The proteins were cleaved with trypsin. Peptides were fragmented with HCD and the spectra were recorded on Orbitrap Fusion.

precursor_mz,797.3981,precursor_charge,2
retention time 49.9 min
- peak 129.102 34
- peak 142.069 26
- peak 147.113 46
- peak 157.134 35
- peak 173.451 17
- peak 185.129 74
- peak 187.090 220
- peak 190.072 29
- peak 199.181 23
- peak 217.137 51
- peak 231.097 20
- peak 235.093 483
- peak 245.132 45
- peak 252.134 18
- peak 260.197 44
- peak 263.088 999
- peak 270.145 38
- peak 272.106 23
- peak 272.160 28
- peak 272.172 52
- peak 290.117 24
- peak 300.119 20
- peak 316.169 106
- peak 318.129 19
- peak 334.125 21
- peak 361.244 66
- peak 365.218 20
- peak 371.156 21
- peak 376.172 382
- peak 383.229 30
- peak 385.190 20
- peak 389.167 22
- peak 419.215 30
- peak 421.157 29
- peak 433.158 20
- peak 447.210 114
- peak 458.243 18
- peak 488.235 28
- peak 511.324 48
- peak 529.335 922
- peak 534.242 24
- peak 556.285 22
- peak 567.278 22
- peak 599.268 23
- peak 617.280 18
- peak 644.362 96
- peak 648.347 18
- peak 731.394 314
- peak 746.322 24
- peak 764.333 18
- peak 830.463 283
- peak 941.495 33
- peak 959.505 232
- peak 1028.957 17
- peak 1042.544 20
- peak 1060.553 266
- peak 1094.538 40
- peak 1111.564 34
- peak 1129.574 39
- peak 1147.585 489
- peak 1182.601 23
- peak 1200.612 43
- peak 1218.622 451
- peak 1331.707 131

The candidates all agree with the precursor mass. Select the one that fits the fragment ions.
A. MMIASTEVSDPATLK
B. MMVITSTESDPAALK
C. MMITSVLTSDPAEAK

A.

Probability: 99%
Peak assignments: 129.102: y1-H2O | 147.113: y1 | 157.134: int IA-CO | 185.129: int IA | 217.137: int MI-CO | 231.097: int TE | 235.093: a2 | 245.132: int MI | 252.134: int PAT-H2O | 260.197: y2 | 263.088: b2 | 270.145: int PAT | 272.160: int IAS | 300.119: int SDP | 316.169: int MIA | 318.129: int STE | 361.244: y3 | 371.156: int SDPA | 376.172: b3 | 383.229: int PATL | 389.167: int ASTE | 419.215: a4 | 447.210: b4 | 511.324: y5-H2O | 529.335: y5 | 534.242: b5 | 617.280: b6-H2O | 644.362: y6 | 731.394: y7 | 746.322: b7-H2O | 764.333: b7 | 830.463: y8 | 941.495: y9-H2O | 959.505: y9 | 1042.544: y10-H2O | 1060.553: y10 | 1129.574: y11-H2O | 1147.585: y11 | 1200.612: y12-H2O | 1218.622: y12 | 1331.707: y13